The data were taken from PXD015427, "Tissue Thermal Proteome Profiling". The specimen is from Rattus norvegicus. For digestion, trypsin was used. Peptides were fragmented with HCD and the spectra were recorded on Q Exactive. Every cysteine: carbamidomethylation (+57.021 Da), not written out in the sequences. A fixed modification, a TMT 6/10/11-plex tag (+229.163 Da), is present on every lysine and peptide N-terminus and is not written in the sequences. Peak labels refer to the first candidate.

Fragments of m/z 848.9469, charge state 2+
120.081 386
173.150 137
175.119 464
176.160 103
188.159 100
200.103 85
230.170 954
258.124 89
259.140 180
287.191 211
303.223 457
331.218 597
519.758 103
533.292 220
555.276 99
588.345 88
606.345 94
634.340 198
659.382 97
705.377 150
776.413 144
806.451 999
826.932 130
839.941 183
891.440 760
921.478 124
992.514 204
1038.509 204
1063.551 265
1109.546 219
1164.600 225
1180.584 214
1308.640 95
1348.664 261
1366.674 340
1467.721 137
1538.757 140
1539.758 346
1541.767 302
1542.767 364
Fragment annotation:
175.119	y1 +R
588.345	y5
659.382	y6 +A
806.451	y7 +F
921.478	y8 +D
992.514	y9 +A
1063.551	y10 +A
1164.600	y11 +T
1366.674	y12 +W[+15.9949]
331.218	b1 +T
533.292	b2 +W[+15.9949]
634.340	b3 +T
705.377	b4 +A
776.413	b5 +A
891.440	b6 +D
1038.509	b7 +F
1109.546	b8 +A
1180.584	b9 +A
1308.640	b10 +Q
259.140	y2-NH3
1348.664	y12-H2O
303.223	a1
606.345	a3
839.941	precursor-H2O 2+
200.103	internal AQ
120.081	immonium F
230.170	intact tag
Proposed sequence: TW[+15.9949]TAADFAAQITR
Probability correct: 90%
Modifications: oxidation on W2; Calculated mass: 1695.8783 Da; Intensity explained: 78%; Bonds covered: 11 of 12; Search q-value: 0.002; Precursor neutral mass: 1695.879 Da; Order taken from the database: I11-T12